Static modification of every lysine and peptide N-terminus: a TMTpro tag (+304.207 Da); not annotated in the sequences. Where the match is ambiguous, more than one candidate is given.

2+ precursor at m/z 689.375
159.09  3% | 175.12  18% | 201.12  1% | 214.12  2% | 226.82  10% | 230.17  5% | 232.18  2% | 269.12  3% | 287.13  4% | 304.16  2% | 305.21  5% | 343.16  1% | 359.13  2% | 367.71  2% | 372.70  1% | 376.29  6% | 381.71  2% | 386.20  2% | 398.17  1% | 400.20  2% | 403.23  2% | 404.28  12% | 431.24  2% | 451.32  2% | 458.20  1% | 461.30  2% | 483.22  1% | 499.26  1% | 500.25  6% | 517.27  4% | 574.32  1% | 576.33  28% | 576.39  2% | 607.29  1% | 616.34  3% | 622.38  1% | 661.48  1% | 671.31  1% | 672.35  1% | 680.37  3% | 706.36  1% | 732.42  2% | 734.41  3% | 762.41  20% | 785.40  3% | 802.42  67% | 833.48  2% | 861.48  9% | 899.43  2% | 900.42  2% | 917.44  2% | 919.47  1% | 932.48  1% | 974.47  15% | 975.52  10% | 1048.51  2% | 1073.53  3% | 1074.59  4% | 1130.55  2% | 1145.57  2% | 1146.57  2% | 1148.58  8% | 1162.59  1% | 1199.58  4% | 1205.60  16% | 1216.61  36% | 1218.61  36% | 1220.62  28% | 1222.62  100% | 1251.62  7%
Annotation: 175.12 (y1); 304.16 (y2); 403.23 (y3); 517.27 (y4); 616.34 (y5); 802.42 (y6); 917.44 (y7); 974.47 (y8); 404.28 (b1); 461.30 (b2); 576.33 (b3); 762.41 (b4); 861.48 (b5); 975.52 (b6); 1074.59 (b7); 287.13 (y2-NH3); 386.20 (y3-NH3); 499.26 (y4-H2O); 500.25 (y4-NH3); 785.40 (y6-NH3); 899.43 (y7-H2O); 900.42 (y7-NH3); 376.29 (a1); 734.41 (a4); 833.48 (a5); 680.37 (precursor-H2O²⁺); 214.12 (int VN); 343.16 (int NVE); 359.13 (int GDW); 400.20 (int WVN); 458.20 (int GDWV); 159.09 (immonium W); 305.21 (intact tag)
Peptide call: VGDWVNVER
Match probability: 99%
Competing matches: n/a
Calculated monoisotopic mass: 1376.7373 Da; Share of listed intensity explained: 45%; Bonds covered: 8 of 8; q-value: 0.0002; Precursor neutral mass: 1376.735 Da; Order not shown by the fragments: none

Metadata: For digestion, trypsin was used. The instrument used was Orbitrap Fusion Lumos.